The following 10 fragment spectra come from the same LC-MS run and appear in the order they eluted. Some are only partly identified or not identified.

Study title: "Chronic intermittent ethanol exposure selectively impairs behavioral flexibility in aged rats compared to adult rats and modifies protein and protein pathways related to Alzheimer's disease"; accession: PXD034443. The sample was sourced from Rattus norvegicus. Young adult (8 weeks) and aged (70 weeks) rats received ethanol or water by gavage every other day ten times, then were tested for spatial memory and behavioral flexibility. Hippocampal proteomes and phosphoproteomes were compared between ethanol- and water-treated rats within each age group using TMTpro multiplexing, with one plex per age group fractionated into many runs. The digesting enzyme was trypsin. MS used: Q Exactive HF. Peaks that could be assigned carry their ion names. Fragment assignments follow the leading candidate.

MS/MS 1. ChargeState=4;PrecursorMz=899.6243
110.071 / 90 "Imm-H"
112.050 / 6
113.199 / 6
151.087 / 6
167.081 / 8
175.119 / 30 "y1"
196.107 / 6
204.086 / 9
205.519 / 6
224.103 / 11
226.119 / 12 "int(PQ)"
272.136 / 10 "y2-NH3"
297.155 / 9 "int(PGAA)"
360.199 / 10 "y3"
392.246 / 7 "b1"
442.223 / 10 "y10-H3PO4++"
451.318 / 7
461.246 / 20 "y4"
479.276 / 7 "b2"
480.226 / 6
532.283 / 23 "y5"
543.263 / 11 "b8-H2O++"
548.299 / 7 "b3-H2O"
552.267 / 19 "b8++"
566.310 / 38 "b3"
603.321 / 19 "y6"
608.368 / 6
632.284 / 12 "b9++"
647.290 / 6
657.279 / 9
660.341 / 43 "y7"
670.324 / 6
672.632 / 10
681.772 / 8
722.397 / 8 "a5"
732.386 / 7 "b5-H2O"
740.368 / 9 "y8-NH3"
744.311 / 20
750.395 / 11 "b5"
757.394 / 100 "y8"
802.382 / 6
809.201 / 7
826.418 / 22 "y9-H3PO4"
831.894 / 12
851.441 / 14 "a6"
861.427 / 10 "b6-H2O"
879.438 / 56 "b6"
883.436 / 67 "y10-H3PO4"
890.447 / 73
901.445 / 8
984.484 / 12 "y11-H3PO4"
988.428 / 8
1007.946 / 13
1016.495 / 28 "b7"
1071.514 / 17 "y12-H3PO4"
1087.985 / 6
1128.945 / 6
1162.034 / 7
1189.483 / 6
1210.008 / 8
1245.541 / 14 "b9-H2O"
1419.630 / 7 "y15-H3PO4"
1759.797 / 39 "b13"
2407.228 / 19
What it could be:
  [+304.2071]-SSSPSEHSC[+57.0215]PQRDGM[+15.9949]DTSC[+57.0215]STGS[+79.9663]PGAATANR (prob. 99%)

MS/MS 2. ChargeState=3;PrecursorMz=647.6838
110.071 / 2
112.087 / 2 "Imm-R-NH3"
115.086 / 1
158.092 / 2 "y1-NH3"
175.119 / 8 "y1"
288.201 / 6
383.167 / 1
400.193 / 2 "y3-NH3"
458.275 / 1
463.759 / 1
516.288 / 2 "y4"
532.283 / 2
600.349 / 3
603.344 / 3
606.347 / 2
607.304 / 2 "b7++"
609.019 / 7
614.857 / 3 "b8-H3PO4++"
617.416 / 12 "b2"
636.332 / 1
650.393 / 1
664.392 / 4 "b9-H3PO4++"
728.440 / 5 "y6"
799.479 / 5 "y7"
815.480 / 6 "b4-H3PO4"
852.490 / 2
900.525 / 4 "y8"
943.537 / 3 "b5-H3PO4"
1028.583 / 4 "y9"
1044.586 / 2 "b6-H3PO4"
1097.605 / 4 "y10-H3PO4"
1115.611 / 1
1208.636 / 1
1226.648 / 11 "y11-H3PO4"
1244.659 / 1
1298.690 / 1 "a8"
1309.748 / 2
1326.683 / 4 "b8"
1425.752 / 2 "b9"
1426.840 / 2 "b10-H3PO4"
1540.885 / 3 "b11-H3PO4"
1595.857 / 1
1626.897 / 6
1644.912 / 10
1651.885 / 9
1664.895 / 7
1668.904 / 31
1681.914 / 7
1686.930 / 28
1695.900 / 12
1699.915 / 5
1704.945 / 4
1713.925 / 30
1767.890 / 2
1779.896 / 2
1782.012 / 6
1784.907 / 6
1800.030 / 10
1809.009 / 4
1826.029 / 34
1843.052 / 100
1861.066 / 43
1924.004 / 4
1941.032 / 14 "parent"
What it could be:
  [+304.2071]-RRES[+79.9663]QTALVVNQR (prob. 99%)

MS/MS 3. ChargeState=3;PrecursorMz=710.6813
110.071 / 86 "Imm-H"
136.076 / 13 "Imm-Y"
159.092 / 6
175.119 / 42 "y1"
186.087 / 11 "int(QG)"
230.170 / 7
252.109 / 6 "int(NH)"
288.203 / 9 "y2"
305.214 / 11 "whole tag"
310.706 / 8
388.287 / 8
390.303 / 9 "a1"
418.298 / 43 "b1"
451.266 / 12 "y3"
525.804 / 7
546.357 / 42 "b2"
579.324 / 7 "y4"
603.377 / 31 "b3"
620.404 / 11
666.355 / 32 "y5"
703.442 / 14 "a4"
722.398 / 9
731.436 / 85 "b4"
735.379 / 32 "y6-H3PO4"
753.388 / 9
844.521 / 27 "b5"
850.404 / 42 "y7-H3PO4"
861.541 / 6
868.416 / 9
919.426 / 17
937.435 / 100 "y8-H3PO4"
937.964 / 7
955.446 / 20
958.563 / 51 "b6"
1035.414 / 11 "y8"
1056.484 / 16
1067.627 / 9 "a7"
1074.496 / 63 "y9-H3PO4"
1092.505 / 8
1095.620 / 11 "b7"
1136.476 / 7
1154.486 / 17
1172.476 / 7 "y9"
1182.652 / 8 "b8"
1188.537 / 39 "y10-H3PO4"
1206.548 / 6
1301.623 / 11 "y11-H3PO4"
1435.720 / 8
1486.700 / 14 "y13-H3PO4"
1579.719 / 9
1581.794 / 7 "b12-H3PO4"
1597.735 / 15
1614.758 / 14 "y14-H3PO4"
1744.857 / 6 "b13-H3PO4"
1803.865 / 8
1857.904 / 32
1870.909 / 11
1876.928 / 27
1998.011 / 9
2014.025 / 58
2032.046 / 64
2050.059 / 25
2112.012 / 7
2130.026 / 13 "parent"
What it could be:
  [+304.2071]-IQGQLNHSDS[+79.9663]SQYIR (prob. 90%)
  [+304.2071]-IQGQLNHS[+79.9663]DSSQYIR (prob. 5%)
Too few site-determining ions to place the modification firmly.

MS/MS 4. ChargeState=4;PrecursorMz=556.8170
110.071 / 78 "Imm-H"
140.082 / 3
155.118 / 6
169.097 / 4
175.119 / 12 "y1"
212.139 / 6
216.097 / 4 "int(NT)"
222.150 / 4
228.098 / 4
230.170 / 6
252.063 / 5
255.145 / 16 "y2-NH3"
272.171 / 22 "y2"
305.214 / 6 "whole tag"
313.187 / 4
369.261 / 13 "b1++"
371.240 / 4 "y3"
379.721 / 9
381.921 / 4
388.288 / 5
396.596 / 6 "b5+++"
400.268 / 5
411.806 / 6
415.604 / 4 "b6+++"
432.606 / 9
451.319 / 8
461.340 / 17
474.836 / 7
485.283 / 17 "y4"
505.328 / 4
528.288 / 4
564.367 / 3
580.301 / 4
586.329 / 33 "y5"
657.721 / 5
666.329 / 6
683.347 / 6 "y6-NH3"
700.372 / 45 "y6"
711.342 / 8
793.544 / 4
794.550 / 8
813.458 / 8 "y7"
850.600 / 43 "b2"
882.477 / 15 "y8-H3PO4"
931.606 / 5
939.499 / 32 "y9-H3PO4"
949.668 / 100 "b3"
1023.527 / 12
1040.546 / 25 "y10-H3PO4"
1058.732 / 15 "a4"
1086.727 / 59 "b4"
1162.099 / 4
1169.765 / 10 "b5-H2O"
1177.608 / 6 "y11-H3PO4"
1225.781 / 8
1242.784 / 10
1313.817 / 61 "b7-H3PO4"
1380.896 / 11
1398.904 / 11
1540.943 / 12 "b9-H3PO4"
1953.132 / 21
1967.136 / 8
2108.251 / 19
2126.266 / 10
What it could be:
  [+304.2071]-K[+304.2071]LVHTGS[+79.9663]LNTNVPR (prob. 99%)

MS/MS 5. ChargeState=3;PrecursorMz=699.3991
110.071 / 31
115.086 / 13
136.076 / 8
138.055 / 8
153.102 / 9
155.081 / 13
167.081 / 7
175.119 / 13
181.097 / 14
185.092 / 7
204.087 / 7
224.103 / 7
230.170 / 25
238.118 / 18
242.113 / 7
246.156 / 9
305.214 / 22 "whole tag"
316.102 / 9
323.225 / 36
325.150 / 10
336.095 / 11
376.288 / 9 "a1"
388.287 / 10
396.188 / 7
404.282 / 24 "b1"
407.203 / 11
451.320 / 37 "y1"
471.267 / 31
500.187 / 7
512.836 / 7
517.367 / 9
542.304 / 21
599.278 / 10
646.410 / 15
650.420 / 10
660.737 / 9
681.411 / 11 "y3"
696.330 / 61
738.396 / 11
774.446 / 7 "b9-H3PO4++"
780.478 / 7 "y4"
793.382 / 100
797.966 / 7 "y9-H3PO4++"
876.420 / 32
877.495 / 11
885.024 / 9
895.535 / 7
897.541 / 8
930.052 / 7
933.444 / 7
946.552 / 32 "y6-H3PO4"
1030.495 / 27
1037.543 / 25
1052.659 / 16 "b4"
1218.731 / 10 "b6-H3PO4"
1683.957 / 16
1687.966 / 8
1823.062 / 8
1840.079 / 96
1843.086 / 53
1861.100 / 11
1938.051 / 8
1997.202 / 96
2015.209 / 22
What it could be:
  [+304.2071]-VESK[+304.2071]PS[+79.9663]VTEK[+304.2071] (prob. 90%)

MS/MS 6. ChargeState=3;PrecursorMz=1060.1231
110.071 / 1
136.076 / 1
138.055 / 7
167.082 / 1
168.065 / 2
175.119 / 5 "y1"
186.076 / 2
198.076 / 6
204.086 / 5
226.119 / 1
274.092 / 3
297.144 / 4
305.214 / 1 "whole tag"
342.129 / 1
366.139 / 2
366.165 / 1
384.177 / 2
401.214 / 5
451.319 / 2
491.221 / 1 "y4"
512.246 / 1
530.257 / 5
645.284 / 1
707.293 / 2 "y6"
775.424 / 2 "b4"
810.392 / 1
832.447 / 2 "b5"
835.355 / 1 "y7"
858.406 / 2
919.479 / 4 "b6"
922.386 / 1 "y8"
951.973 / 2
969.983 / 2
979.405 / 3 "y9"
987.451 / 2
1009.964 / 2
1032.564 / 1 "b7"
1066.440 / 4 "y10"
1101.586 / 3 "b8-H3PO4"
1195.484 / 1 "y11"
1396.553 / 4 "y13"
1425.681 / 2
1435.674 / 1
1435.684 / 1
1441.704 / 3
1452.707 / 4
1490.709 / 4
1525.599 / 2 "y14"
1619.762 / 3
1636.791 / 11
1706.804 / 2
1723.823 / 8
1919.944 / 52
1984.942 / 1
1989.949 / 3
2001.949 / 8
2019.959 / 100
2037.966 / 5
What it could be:
  [+304.2071]-LENNGSIS[+79.9663]PEDLESNESGSQSENSDR (prob. 90%)

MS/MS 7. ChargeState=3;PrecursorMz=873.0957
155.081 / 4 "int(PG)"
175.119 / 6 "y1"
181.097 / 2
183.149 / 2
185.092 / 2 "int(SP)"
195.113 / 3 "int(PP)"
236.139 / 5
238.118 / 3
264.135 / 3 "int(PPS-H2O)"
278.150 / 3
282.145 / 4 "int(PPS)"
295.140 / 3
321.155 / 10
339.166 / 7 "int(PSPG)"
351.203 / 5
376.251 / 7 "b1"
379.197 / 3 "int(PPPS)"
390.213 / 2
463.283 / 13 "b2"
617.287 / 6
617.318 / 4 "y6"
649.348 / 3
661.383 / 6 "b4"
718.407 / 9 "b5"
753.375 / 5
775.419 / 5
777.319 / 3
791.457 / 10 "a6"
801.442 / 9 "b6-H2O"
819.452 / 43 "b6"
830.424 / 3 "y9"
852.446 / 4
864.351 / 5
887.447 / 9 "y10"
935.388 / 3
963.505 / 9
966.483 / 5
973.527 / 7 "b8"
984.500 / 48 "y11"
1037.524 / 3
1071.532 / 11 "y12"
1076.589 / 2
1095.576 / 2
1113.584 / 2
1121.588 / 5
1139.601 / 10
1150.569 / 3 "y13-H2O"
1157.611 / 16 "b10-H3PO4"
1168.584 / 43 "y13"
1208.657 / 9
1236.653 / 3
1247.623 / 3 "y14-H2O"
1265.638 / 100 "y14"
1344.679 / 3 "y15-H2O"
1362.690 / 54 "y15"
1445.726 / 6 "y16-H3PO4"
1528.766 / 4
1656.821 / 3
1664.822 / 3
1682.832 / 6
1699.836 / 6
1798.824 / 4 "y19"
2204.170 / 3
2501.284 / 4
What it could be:
  [+304.2071]-ASPTGTPGTT[+79.9663]PPPSPGGGVGGAAWR (prob. 90%)
  [+304.2071]-ASPTGTPGT[+79.9663]TPPPSPGGGVGGAAWR (prob. 10%)
Too few site-determining ions to place the modification firmly.

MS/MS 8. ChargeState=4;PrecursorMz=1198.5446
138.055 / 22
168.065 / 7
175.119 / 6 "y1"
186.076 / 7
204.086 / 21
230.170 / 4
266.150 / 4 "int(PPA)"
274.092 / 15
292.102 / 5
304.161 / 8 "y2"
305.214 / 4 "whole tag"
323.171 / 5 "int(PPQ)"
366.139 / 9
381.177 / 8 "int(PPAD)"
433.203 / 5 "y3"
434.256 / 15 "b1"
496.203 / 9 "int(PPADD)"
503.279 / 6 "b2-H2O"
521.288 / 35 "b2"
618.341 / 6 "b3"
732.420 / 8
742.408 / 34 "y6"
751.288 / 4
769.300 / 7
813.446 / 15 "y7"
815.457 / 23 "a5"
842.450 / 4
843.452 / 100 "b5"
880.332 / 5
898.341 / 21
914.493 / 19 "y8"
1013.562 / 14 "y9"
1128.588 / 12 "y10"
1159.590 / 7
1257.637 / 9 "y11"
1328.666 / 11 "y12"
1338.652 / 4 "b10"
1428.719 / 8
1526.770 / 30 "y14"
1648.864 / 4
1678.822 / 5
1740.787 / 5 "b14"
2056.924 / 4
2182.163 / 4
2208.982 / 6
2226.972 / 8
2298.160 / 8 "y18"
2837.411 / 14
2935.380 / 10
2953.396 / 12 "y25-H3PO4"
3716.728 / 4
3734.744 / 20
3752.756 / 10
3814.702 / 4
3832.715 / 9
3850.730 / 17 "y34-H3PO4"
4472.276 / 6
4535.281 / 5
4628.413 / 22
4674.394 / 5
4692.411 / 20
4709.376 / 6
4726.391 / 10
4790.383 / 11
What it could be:
  [+304.2071]-ESPPQPPADDGSEEPGS[+79.9663]ETSDAK[+304.2071]ST[+79.9663]PTAEDVTAPLVEER (prob. 20%)
  [+304.2071]-ESPPQPPADDGSEEPGSETS[+79.9663]DAK[+304.2071]ST[+79.9663]PTAEDVTAPLVEER (prob. 15%)
  [+304.2071]-ESPPQPPADDGSEEPGSETSDAK[+304.2071]S[+79.9663]T[+79.9663]PTAEDVTAPLVEER (prob. 10%)
  [+304.2071]-ESPPQPPADDGSEEPGS[+79.9663]ETSDAK[+304.2071]S[+79.9663]TPTAEDVTAPLVEER (prob. 10%)
Too few site-determining ions to place the modification firmly.

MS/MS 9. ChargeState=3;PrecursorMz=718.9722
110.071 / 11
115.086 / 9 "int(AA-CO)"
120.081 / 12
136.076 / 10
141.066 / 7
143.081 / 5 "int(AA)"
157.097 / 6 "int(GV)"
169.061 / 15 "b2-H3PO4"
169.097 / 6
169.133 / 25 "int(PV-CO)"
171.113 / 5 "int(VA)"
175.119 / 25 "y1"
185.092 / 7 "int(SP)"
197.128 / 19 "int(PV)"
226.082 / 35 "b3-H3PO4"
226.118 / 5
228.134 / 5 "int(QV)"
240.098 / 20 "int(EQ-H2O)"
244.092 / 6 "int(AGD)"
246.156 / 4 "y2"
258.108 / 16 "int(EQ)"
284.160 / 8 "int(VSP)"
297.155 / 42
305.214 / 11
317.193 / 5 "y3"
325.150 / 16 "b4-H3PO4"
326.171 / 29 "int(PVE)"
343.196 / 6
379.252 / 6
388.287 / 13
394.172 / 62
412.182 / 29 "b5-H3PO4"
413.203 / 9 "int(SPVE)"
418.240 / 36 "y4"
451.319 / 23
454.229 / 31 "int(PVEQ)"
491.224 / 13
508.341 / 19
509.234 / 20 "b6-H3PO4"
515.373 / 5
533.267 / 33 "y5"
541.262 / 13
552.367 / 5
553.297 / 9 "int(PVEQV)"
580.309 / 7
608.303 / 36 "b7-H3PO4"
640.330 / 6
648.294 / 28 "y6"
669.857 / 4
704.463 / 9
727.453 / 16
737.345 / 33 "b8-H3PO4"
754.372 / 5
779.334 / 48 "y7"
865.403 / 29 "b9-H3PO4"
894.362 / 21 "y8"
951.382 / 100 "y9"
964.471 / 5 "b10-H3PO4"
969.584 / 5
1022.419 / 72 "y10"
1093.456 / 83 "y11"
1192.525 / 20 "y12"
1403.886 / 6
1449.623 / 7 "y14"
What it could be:
  [+42.0106]-S[+79.9663]GGVSPVEQVAAGDMDDTAAR (prob. 80%)
  [+42.0106]-SGGVS[+79.9663]PVEQVAAGDMDDTAAR (prob. 15%)
Too few site-determining ions to place the modification firmly.

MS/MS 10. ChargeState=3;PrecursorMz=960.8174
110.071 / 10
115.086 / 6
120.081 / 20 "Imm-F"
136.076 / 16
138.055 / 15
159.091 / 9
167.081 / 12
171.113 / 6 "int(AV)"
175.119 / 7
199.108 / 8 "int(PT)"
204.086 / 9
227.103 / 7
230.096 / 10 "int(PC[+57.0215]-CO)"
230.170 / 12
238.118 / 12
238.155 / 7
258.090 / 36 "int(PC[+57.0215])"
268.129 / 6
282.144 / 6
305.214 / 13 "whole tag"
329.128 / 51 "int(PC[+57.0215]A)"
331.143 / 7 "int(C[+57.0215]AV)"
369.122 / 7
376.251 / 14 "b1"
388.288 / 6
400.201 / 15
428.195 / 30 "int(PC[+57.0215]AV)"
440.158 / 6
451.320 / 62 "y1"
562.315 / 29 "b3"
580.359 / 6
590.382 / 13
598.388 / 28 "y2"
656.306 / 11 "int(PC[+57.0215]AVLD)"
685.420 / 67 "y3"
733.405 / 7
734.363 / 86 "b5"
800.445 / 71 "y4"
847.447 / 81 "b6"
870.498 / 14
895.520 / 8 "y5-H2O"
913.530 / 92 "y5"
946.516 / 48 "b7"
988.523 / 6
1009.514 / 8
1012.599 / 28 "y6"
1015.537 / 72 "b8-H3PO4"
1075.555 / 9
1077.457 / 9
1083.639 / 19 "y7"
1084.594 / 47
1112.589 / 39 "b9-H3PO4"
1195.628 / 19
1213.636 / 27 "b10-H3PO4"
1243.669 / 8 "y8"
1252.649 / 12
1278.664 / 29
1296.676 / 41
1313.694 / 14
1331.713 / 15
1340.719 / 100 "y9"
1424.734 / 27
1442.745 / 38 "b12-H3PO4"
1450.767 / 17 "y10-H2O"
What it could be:
  [+304.2071]-AADGDLVS[+79.9663]PTTQPC[+57.0215]AVLDSFK[+304.2071] (prob. 98%)